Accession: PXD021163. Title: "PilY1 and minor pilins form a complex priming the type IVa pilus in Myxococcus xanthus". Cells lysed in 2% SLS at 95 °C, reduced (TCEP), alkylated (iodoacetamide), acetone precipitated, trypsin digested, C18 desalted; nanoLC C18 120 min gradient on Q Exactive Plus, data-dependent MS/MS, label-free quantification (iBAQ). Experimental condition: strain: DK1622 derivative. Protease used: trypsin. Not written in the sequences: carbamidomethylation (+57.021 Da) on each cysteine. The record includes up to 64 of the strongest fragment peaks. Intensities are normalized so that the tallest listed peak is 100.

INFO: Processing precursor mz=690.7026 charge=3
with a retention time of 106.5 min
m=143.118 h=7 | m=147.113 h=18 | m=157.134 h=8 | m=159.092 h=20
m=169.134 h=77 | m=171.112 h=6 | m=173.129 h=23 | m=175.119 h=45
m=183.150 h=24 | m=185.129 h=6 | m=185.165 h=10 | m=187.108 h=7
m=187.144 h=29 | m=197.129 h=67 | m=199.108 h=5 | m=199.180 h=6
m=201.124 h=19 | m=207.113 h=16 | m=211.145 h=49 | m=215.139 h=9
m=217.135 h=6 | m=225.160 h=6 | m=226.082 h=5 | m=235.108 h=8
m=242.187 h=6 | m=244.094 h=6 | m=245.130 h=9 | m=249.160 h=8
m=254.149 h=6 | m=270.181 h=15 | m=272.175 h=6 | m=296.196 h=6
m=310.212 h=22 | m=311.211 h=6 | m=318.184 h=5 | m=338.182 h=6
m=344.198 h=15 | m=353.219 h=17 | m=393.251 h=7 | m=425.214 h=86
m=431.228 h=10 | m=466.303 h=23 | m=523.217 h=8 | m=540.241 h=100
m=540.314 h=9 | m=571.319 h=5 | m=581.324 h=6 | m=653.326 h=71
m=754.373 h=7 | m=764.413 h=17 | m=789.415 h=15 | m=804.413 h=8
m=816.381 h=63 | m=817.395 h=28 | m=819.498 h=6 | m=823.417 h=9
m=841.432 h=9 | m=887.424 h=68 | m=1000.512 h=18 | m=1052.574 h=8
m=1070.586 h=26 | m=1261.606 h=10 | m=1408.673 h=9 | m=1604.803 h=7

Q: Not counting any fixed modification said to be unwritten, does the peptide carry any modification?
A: No.

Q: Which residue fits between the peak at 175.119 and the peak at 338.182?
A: Spacing 163.063 -> tyrosine (Y), residue mass 163.063.

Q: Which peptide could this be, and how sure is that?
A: VGIPVPVFSSSLAYLDSYR
Conf.: 99%
Close rivals: none close

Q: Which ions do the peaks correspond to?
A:
int GI-CO: 143.12
int LA-CO: 157.13
int PV-CO: 169.13
int GI: 171.11
int SL-CO: 173.13
y1: 175.12
int IP-CO: 183.15
int LA: 185.13
int PV: 197.13
int SL: 201.12
int FS-CO: 207.11
int IP: 211.15
int FS: 235.11
a3: 242.19
b3: 270.18
int VPV: 296.20
int IPV: 310.21
y2: 338.18
int PVF: 344.20
int PVPV: 393.25
y3: 425.21
int PVFS: 431.23
b5: 466.30
y4-NH3: 523.22
y4: 540.24
y5: 653.33
y13 2+: 754.37
y6: 816.38
y7: 887.42
y8: 1000.51
b11-H2O: 1052.57
b11: 1070.59
y11: 1261.61
y12: 1408.67
y14: 1604.80

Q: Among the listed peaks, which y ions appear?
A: y1, y2, y3, y4, y5, y6, y7, y8, y11, y12, y13 and y14.

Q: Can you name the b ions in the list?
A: b3, b5 and b11.

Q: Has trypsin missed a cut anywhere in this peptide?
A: No.